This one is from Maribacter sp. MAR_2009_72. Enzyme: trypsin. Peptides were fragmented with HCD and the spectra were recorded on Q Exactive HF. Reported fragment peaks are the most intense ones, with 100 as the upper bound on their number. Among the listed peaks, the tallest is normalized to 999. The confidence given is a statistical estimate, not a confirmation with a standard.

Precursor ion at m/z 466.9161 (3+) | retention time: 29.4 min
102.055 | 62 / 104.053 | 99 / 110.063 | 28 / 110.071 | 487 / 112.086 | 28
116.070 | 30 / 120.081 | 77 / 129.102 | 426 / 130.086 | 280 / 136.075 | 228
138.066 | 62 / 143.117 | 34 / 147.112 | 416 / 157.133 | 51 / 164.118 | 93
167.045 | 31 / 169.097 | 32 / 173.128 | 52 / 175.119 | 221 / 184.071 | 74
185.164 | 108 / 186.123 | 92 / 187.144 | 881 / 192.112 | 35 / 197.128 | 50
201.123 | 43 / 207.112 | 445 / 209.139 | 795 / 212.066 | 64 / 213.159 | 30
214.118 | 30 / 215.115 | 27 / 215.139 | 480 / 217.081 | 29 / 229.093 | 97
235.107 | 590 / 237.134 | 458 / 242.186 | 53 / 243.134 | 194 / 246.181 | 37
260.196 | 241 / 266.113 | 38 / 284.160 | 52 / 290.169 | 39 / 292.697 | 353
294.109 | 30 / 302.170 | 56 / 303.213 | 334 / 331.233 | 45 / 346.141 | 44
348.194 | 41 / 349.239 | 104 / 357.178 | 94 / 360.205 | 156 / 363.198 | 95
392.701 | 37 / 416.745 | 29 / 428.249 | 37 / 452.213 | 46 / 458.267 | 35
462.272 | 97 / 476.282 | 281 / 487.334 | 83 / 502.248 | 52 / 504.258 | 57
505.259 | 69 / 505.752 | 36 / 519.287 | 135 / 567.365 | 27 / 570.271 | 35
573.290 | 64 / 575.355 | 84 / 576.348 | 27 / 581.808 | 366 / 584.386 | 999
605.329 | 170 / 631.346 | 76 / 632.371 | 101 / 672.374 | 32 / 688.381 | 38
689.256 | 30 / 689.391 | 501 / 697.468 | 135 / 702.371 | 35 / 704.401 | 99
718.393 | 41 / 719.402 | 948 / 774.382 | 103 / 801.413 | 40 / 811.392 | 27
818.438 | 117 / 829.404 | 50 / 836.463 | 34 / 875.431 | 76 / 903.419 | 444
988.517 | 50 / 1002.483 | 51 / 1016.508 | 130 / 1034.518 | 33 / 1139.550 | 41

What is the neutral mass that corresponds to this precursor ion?
1397.726 Da [(m/z − 1.00728) × 3].

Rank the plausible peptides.
HVPIRDYEELK
ID confidence: very high, 99%
Other possibilities: nothing close

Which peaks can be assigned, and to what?
* 102.055 = E immonium
* 110.071 = H immonium
* 112.086 = R-NH3 immonium
* 129.102 = y1-H2O
* 130.086 = y1-NH3
* 136.075 = Y immonium
* 147.112 = y1
* 209.139 = a2
* 237.134 = b2
* 242.186 = y2-H2O
* 260.196 = y2
* 505.752 = b8 2+
* 570.271 = b9 2+
* 573.290 = y9-NH3 2+
* 581.808 = y9 2+
* 631.346 = y10 2+
* 718.393 = b6
* 774.382 = int(PIRDYE)
* 1139.550 = b9
Probably mixed in: LENVITSR, 2+, precursor 466.26. Ions: y1 175.119, b2 243.134, b3 357.178, y3 363.198, y4 476.282, y6 689.391, y7 818.438